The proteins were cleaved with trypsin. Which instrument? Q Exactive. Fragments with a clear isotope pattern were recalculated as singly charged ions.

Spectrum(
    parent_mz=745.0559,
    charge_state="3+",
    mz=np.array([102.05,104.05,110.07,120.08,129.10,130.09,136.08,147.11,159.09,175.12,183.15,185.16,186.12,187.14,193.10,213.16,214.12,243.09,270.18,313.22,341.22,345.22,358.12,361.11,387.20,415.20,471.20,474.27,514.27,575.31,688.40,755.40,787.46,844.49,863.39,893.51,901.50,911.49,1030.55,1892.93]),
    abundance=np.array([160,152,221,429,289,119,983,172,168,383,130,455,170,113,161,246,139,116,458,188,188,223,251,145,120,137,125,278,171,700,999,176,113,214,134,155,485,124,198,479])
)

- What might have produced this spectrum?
  LVGAPPGYVGYEEGGVLTEAVR (confidence 0.99)

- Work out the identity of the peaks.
  102.05 imm. E | 136.08 imm. Y | 175.12 y(1) | 185.16 a(2) | 213.16 b(2) | 214.12 internal GGV | 270.18 b(3) | 313.22 a(4) | 341.22 b(4) | 345.22 y(3) | 415.20 internal PPGY | 474.27 y(4) | 514.27 internal PPGYV | 575.31 y(5) | 688.40 y(6) | 755.40 b(8) | 787.46 y(7) | 844.49 y(8) | 901.50 y(9) | 911.49 b(10) | 1030.55 y(10) | 1892.93 y(18)

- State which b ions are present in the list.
  b2, b3, b4, b8 and b10.

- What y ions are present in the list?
  y1, y3, y4, y5, y6, y7, y8, y9, y10 and y18.

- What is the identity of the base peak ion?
  m/z: 688.40 | Ion: y(6) | Description: the last 6 residues (LTEAVR), charge 1+